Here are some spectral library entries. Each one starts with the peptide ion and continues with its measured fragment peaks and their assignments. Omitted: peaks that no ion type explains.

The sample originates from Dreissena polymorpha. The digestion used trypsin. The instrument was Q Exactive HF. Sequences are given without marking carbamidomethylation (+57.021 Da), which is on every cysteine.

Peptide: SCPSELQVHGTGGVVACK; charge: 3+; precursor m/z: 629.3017
130.086	18	y1-NH3
133.043	22	imm(C(cam))
147.113	25	y1
157.097	17	GV internal
167.081	8	PS-H2O internal
185.092	29	PS internal
195.088	5	HG internal
217.082	8	SE internal
220.075	57	a2
232.075	14	AC internal
242.150	14	LQ internal
248.070	93	b2
289.134	13	y2-H2O
290.116	8	y2-NH3
296.124	35	PSE-H2O internal
307.143	94	y2
314.135	50	PSE internal
371.194	5	ELQ internal
378.180	71	y3
427.219	40	PSEL internal
477.246	25	y4
493.247	21	y10++
546.949	5	y16+++
555.279	36	PSELQ internal
633.339	7	y6
654.348	33	y13-H2O++
663.350	17	y13++
690.360	16	y7
727.875	6	y14++
771.393	28	y15++
791.406	41	y8
819.920	47	y16++
848.428	79	y9
967.482	12	y10-H2O
985.487	100	y10
1084.559	40	y11
1212.615	6	y12
Est. probability: 0.99

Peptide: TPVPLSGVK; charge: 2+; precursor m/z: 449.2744
70.066	52	imm(P)
72.081	59	imm(V)
74.061	17	a1
84.081	38	imm(K-NH3)
86.097	41	imm(L/I)
129.102	44	y1-H2O
130.086	26	y1-NH3
147.113	40	y1
169.134	48	PV-CO internal
171.112	32	a2
183.149	7	PL-CO internal
197.129	24	PV internal
199.108	33	b2
211.144	6	PL internal
280.166	3	b3-H2O
298.177	18	b3
300.690	20	y6++
303.203	6	y3
355.197	12	PLSG internal
390.235	22	y4
454.266	16	PLSGV internal
503.320	7	y5
582.359	5	y6-H2O
600.371	100	y6
699.442	14	y7
Est. probability: 0.99

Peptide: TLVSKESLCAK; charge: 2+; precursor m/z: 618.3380
86.097	18	imm(L/I)
129.102	52	y1-H2O
130.086	6	y1-NH3
147.113	11	y1
187.144	100	a2
215.139	55	b2
378.180	10	y3
461.735	5	y8++
491.263	4	y4
511.270	15	y9++
578.296	7	y5
707.339	20	y6
835.439	7	y7
922.464	39	y8
1021.538	32	y9
Est. probability: 0.99

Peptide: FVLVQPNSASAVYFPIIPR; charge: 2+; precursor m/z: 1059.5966
175.119	4	y1
185.165	13	VL-CO internal
212.104	4	PN internal
213.160	13	VL internal
219.149	18	a2
228.133	5	VQ internal
247.144	52	b2
272.173	19	y2
299.136	4	PNS internal
341.217	6	LVQ internal
360.228	43	b3
385.255	3	y3
431.303	6	a4
459.298	8	b4
595.392	24	y5
742.465	9	y6
821.450	7	y15-H2O++
905.524	15	y7
1004.595	8	y8
1075.642	6	y9
1162.659	13	y10
1233.699	7	y11
1320.744	5	y12
1321.743	5	y12 iso1
1434.769	5	y13
1435.764	5	y13 iso1
1514.804	5	y14-NH3
1531.830	100	y14
1642.869	9	y15-NH3
1659.884	20	y15
1758.960	4	y16
Est. probability: 0.99